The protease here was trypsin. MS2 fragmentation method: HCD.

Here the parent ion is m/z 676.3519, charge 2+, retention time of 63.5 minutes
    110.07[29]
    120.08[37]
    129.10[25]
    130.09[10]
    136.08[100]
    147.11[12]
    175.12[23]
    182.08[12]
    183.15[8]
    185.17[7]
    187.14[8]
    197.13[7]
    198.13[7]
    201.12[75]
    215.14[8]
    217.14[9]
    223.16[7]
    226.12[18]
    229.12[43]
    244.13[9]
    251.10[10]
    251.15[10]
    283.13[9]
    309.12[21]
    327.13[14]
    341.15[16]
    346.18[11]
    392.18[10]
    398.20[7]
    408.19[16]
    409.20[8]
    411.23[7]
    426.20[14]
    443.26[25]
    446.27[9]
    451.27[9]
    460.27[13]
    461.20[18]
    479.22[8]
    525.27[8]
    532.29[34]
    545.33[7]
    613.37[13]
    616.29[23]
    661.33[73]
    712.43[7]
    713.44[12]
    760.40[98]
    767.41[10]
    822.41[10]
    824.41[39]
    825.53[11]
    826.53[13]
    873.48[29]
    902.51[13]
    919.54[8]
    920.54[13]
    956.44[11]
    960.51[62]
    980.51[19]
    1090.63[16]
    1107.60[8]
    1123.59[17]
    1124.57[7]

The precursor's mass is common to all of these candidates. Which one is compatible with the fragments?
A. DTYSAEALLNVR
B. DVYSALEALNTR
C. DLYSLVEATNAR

DLYSLVEATNAR (C).

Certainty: 0.99
Fragment annotation:
175.12,y1
532.29,y5
661.33,y6
760.40,y7
873.48,y8
960.51,y9
1123.59,y10
229.12,b2
392.18,b3
479.22,b4
461.20,b4-H2O
201.12,a2
251.10,YS internal
136.08,imm(Y)